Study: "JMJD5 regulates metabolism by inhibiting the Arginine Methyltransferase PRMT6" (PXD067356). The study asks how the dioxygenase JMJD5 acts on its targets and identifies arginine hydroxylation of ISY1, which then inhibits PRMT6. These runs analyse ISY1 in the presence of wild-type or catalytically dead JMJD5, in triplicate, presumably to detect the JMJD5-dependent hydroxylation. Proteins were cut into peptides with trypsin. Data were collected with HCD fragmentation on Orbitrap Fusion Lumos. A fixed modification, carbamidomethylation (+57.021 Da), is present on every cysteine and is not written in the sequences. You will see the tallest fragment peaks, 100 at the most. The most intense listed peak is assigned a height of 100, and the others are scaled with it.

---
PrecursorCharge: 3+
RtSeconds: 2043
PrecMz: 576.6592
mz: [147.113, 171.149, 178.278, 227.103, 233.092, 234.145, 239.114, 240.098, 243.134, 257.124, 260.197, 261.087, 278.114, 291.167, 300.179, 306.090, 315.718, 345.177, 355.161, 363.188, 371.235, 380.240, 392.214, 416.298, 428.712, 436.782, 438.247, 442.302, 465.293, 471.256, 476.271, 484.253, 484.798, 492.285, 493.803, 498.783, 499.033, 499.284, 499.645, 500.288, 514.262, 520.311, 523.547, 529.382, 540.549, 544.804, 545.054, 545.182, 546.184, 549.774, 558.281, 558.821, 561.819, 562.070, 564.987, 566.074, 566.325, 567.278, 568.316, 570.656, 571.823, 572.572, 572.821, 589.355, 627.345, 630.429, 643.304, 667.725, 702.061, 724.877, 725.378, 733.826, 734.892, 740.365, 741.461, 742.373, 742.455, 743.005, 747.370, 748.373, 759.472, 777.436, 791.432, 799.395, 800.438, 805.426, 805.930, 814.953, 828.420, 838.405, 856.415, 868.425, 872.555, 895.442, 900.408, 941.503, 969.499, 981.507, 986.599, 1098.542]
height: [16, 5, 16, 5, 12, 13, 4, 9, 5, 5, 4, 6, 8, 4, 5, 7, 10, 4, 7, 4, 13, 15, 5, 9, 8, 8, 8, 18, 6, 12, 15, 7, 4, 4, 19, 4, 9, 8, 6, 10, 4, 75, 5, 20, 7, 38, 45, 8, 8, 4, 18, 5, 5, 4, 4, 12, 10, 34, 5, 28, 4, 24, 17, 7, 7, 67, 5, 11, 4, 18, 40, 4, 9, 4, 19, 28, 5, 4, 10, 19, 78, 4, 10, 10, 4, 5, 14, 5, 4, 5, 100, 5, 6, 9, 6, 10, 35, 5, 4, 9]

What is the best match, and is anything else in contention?
  VEREIDGGLETLRLK - very high

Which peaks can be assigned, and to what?
b8	856.415
y6	759.472
y5	630.429
b9	969.499
prec-H2O+++	570.656
b6	742.373
y4	529.382
y9++	493.803
y6-H2O	741.461
y1	147.113
y6++	380.240
y6-H2O++	371.235
y5++	315.718
a9	941.503
b7	799.395
b14++	791.432
b10	1098.542
b13++	734.892
y3	416.298
b8++	428.712
y7++	436.782
b5	627.345
y8++	465.293
y7	872.555
int EI	243.134
y14++	814.953
b8-H2O	838.405
y2	260.197
y9	986.599
b10++	549.774
y9-H2O++	484.798
a8	828.420
b4	514.262

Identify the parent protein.
Electron transfer flavoprotein subunit beta (ETFB, P38117, Homo sapiens), residues 162 to 176; number of other genes with the same peptide: 2.

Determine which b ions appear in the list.
b4, b5, b6, b7, b8, b9, b10, b13 and b14.